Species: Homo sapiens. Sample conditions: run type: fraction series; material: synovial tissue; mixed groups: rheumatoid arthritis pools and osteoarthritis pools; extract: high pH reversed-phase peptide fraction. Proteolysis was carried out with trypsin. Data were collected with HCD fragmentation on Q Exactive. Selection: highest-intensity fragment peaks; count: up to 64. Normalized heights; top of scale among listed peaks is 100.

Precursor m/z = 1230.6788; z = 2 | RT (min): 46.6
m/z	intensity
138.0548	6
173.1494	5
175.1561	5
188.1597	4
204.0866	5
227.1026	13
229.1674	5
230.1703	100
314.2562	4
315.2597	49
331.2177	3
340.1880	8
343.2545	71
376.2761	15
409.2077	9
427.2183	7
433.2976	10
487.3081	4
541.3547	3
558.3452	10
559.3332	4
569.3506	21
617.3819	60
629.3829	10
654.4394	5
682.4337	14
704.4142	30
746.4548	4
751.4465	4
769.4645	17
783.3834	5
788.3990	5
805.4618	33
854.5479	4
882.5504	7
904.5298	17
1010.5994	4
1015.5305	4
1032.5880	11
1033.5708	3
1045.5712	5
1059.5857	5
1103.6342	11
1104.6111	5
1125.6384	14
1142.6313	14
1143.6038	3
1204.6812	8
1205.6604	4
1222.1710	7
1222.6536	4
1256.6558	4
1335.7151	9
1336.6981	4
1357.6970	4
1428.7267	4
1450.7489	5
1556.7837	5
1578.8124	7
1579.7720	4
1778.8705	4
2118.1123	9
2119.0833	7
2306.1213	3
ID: [TMT6plex]-IPEISIQDMTAQVTSPSGK[TMT6plex]
How sure: 0.99
Modifications: a TMT 6/10/11-plex tag on the N-terminus and a TMT 6/10/11-plex tag on K19; Calculated monoisotopic mass: 2459.3347 Da; Precursor error: +3.4 ppm; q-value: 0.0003; Neutral mass: 2459.343 Da
Annotated peaks:
y1	376.28
y2	433.30
y4	617.38
y5	704.41
y6	805.46
y7	904.53
y8	1032.59
y9	1103.63
y10	1204.68
y11	1335.72
y12	1450.75
y13	1578.81
y18	2118.11
b1	343.25
b3	569.35
b4	682.43
b5	769.46
b6	882.55
b8	1125.64
a1	315.26
a3	541.35
a4	654.44
parent-NH3^2	1222.17
internal PE	227.10
internal PEI	340.19
internal PEIS	427.22
cleaved tag	230.17